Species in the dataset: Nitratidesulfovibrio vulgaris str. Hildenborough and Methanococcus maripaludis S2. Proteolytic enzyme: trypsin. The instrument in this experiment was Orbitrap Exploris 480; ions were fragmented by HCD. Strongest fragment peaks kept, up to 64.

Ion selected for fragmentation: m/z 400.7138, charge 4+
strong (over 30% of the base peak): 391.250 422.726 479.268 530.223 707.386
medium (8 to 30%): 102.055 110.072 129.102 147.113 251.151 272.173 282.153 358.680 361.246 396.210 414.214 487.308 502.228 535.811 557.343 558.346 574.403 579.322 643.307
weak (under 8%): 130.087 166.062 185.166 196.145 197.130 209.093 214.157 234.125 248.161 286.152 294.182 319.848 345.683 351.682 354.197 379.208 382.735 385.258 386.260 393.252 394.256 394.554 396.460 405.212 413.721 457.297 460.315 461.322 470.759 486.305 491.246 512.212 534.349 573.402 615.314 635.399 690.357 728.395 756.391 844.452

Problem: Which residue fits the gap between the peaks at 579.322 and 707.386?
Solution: Delta = 128.064; match: glutamine (Q) (residue mass 128.059).

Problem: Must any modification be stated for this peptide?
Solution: Modifications to report: none.

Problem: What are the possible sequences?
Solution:
  REDELLHQFREK: secure

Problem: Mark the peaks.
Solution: 102.06 is imm E, 110.07 is imm H, 129.10 is y(1)-H2O, 130.09 is y(1)-NH3, 147.11 is y(1), 251.15 is internal LH, 282.15 is y(6)^3+, 286.15 is b(2), 319.85 is y(7)^3+, 345.68 is y(5)-NH3^2+, 354.20 is y(5)^2+, 379.21 is internal LHQ, 396.21 is precursor-H2O^4+, 396.46 is precursor-NH3^4+, 413.72 is y(6)-H2O^2+, 414.21 is y(6)-NH3^2+, 422.73 is y(6)^2+, 470.76 is y(7)-NH3^2+, 479.27 is y(7)^2+, 502.23 is a(4), 512.21 is b(4)-H2O, 530.22 is b(4), 535.81 is y(8)^2+, 579.32 is y(4), 615.31 is a(5), 643.31 is b(5), 690.36 is y(5)-NH3, 707.39 is y(5), 728.40 is a(6), 756.39 is b(6), 844.45 is y(6)

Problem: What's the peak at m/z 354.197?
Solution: m/z 354.197 corresponds to y(5)^2+, i.e. the last 5 residues (QFREK), charge 2+.